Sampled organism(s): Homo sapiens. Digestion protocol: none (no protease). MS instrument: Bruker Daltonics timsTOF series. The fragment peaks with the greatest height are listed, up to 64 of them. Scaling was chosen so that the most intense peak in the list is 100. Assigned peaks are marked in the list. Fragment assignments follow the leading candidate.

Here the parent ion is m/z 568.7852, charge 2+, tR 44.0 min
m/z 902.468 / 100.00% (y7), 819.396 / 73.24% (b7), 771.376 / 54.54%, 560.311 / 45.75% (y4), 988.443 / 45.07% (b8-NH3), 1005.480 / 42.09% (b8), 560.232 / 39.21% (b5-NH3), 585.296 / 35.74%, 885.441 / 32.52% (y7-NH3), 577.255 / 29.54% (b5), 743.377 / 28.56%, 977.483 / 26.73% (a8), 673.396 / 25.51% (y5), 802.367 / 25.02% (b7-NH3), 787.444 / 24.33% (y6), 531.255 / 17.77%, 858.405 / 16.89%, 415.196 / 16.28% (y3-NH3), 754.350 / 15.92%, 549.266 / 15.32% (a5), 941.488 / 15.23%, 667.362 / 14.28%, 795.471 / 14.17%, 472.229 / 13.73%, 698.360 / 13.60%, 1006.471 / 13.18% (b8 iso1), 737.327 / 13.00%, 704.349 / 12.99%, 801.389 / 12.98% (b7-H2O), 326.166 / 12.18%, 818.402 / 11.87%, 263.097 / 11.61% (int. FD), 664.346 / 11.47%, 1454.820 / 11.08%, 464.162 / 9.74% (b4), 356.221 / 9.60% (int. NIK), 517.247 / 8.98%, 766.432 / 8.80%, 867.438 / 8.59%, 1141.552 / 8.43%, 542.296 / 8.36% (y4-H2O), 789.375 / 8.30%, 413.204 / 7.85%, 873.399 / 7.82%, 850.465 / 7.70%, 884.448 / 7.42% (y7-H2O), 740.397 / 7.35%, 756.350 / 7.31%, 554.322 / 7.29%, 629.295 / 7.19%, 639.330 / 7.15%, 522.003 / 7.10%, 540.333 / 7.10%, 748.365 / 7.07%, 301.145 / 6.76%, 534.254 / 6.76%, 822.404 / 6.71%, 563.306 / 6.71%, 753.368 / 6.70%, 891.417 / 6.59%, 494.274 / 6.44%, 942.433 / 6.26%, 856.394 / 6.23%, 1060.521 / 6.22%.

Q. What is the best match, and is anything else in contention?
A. SFDNIKNWI
Estimated probability: 99%
Competing matches: none

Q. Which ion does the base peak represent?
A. The ion y7 accounts for m/z 902.468: the last 7 residues (DNIKNWI), charge 1+.

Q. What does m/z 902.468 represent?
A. At m/z 902.468 the ion is y7, which denotes the last 7 residues (DNIKNWI), charge 1+.

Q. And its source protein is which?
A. Ras-related protein Rab-8B (RAB8B, Q92930), residues 95 to 103.